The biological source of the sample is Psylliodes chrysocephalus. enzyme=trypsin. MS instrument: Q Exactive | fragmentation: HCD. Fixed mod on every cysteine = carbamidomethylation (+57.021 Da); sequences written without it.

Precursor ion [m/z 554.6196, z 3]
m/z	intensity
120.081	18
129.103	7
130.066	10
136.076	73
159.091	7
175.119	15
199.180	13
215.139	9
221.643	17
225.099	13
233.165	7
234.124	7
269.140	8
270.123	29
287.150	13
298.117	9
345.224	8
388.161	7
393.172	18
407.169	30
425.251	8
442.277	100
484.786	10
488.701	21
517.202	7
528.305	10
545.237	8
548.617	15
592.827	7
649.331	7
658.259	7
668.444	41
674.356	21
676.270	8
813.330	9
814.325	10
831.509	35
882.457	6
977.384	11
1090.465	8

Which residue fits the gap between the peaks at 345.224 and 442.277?
Subtraction gives 97.053, which matches the residue mass of proline (P) (97.053).

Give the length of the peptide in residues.
Residue count: 13.

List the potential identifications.
1) QWYESHYILPLGR (prob. 99%)

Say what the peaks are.
175.119 y1, 345.224 y3, 442.277 y4, 221.643 y4^2+, 668.444 y6, 831.509 y7, 484.786 y8^2+, 528.305 y9^2+, 592.827 y10^2+, 674.356 y11^2+, 425.251 y4-NH3, 298.117 b2-NH3, 676.270 b5-H2O, 813.330 b6-H2O, 407.169 b6-H2O^2+, 977.384 b7-NH3, 488.701 b7-H2O^2+, 1090.465 b8-NH3, 545.237 b8-H2O^2+, 287.150 a2, 548.617 precursor-H2O^3+, 225.099 internal SH, 388.161 internal SHY, 517.202 internal YESH, 136.076 immonium Y, 159.091 immonium W

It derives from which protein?
40S ribosomal protein S8 (PSYICH_LOCUS3576, A0A9P0GAX2), residues 111 to 123.